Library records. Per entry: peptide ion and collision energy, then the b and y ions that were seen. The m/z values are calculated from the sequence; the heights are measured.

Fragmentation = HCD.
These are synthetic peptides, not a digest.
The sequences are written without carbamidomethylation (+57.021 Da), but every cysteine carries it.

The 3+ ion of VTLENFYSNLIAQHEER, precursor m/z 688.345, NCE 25
> 175.119   3 y1+
> 201.123   47 b2+
> 285.635   1 y4++
> 304.162   7 y2+
> 314.207   3 b3+
> 385.183   5 y6++
> 433.204   4 y3+
> 441.725   4 y7++
> 443.250   10 b4+
> 498.267   2 y8++
> 555.289   4 y9++
> 557.293   4 b5+
> 570.263   11 y4+
> 598.805   23 y10++
> 680.336   69 y11++
> 698.322   9 y5+
> 704.361   3 b6+
> 753.870   38 y12++
> 769.359   29 y6+
> 810.892   90 y13++
> 875.413   86 y14++
> 882.443   14 y7+
> 931.955   100 y15++
> 982.479   33 y16++
> 995.527   4 y8+
> 1068.500   1 b9+
> 1109.570   3 y9+
> 1181.584   2 b10+
> 1196.602   6 y10+
> 1359.665   3 y11+

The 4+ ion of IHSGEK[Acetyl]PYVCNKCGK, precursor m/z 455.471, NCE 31
> 147.113   9 y1+
> 204.134   7 y2+
> 251.150   58 b2+
> 338.182   15 b3+
> 347.680   7 b6++
> 364.165   14 y3+
> 375.844   16 y9+++
> 383.670   7 y6++
> 395.204   4 b4+
> 433.205   16 y7++
> 492.260   5 y4+
> 514.736   27 y8++
> 524.246   24 b5+
> 563.263   100 y9++
> 606.303   9 y5+
> 694.352   10 b6+
> 766.333   33 y6+
> 865.402   37 y7+
> 1028.465   16 y8+

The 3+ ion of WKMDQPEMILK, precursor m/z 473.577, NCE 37
> 147.113   92 y1+
> 187.144   4 y3++
> 260.197   100 y2+
> 281.128   28 b4++
> 315.182   18 b2+
> 345.157   1 b5++
> 365.712   31 y6++
> 373.281   31 y3+
> 446.222   17 b3+
> 458.205   1 b7++
> 504.321   57 y4+
> 561.249   17 b4+
> 633.364   37 y5+
> 689.308   10 b5+
> 730.417   53 y6+
> 915.403   4 b7+

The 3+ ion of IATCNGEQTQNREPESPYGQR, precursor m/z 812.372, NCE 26
> 185.128   47 b2+
> 286.176   16 b3+
> 446.207   4 b4+
> 467.225   14 y8++
> 609.797   7 y10++
> 620.315   10 y5+
> 666.818   15 y11++
> 707.347   18 y6+
> 730.847   13 y12++
> 746.314   7 b7+
> 751.836   8 b13++
> 781.371   41 y13++
> 836.390   5 y7+
> 845.401   45 y14++
> 909.922   14 y15++
> 933.442   29 y8+
> 938.433   76 y16++
> 995.454   100 y17++
> 1066.969   10 b19++
> 1075.469   71 y18++
> 1125.993   100 y19++
> 1161.512   40 y20++

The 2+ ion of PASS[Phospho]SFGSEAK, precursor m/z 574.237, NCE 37
> 147.113   81 y1+
> 169.097   100 b2+
> 218.150   80 y2+
> 256.129   26 b3+
> 347.193   18 y3+
> 434.225   28 y4+
> 491.246   63 y5+
> 638.314   43 y6+
> 725.346   57 y7+

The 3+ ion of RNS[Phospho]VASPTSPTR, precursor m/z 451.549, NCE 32
> 175.119   44 y1+
> 187.113   14 y3++
> 271.151   24 b2+
> 276.167   11 y2+
> 329.680   39 y6++
> 373.219   61 y3+
> 438.150   9 b3+
> 458.248   5 y9++
> 460.251   100 y4+
> 561.299   92 y5+
> 608.255   56 b5+
> 658.352   92 y6+
> 695.287   10 b6+
> 745.384   21 y7+